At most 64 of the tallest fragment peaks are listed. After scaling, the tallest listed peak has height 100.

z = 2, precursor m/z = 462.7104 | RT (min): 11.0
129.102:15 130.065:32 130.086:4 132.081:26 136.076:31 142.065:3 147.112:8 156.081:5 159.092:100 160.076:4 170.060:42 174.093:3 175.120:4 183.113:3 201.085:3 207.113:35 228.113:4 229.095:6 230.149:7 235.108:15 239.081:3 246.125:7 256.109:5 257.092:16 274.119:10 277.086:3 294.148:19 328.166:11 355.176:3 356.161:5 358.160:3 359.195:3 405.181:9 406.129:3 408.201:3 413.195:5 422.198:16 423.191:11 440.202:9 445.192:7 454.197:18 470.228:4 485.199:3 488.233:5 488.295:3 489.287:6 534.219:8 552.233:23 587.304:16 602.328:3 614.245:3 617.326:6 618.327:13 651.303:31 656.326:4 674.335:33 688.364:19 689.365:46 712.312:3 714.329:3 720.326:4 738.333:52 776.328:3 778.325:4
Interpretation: WSVEEM(+15.99)K [very high]
Modifications: oxidation on M6
Elemental formula: C40H61N9O14S
Mass error: +0.4 ppm
Backbone bonds with an ion: 6 of 6
Measured neutral mass: 923.406 Da
Residues whose order the peaks leave open: none
Interpreted peaks:
- 147.112: y1
- 294.148: y2
- 423.191: y3
- 552.233: y4
- 651.303: y5
- 738.333: y6
- 274.119: b2
- 129.102: y1-H2O
- 130.086: y1-NH3
- 230.149: y2-CH4SO
- 359.195: y3-CH4SO
- 405.181: y3-H2O
- 488.233: y4-CH4SO
- 534.219: y4-H2O
- 587.304: y5-CH4SO
- 674.335: y6-CH4SO
- 720.326: y6-H2O
- 256.109: b2-H2O
- 355.176: b3-H2O
- 246.125: a2
- 454.197: p-NH3^2
- 358.160: internal VEE
- 406.129: internal EEM(+15.99)
- 445.192: internal SVEE
- 159.092: imm W

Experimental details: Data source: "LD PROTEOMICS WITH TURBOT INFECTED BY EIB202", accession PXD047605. The sample was taken from Scophthalmus maximus. Sample details: material: liver lipid droplets; time: 48 hours post-injection; treatment: PBS injection (control). Peptides were generated by digestion with trypsin. Spectra were recorded on Q Exactive HF using HCD fragmentation.